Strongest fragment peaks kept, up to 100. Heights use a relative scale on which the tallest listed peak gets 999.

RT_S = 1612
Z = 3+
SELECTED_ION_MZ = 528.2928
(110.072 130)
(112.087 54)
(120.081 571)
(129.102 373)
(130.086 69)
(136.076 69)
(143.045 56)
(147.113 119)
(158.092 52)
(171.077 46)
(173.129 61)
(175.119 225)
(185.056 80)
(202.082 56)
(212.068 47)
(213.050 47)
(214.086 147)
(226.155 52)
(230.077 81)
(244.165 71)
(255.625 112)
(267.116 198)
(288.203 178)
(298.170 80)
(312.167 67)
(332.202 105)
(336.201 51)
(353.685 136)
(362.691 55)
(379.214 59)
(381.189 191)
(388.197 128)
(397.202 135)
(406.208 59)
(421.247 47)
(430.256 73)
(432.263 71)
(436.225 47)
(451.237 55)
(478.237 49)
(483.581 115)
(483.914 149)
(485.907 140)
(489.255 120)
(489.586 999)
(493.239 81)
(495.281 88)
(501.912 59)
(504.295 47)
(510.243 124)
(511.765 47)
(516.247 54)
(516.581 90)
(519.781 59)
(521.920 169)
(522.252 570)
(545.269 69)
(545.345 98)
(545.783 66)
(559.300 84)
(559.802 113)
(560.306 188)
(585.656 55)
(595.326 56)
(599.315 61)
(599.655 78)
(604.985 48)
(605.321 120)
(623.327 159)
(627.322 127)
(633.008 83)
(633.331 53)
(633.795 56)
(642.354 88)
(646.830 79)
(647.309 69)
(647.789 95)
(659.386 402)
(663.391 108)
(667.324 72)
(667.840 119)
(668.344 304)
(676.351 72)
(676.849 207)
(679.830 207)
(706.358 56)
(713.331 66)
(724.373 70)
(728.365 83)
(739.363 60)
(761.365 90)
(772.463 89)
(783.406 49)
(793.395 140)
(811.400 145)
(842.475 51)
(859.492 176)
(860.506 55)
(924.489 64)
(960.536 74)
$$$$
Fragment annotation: 147.113 y1 +K, 432.263 y3 +ER, 545.345 y4 +L, 659.386 y5 +N, 772.463 y6 +L, 859.492 y7 +S, 430.256 y7(2+), 960.536 y8 +T, 510.243 b4, 255.625 b4(2+), 623.327 b5 +L, 312.167 b5(2+), 724.373 b6 +T, 362.691 b6(2+), 811.400 b7 +S, 406.208 b7(2+), 924.489 b8 +L, 129.102 y1-18, 130.086 y1-17, 642.354 y5-17, 842.475 y7-17, 421.247 y7-18(2+), 605.321 b5-18, 706.358 b6-18, 353.685 b6-18(2+), 793.395 b7-18, 397.202 b7-18(2+), 783.406 a7, 110.072 immonium H, 112.087 immonium R-17
Candidates: {"RHESLTSLNLERK": 0.99}
Mods: none
Elemental formula: C66H115N23O22
Mass error: -1.3 ppm
Intensity explained: 29%
Backbone bonds with an ion: 8 of 12
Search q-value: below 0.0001
From protein: Protein FAM162A (Fam162a, Q9D6U8)
Protein positions: 129-141
Precursor neutral mass: 1581.857 Da

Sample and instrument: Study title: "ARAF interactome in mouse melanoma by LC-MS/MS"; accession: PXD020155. Sample species: Mus musculus. Experimental condition: strain: NRAS-mutated mouse melanoma cells; material: cultured melanoma cells; medium: HAM F-12 with 10% fetal bovine serum; extract: anti-ARAF immunoprecipitation, on-bead tryptic digest. Enzyme used for proteolysis: trypsin. Mass spectrometer Q Exactive HF-X, fragmentation HCD.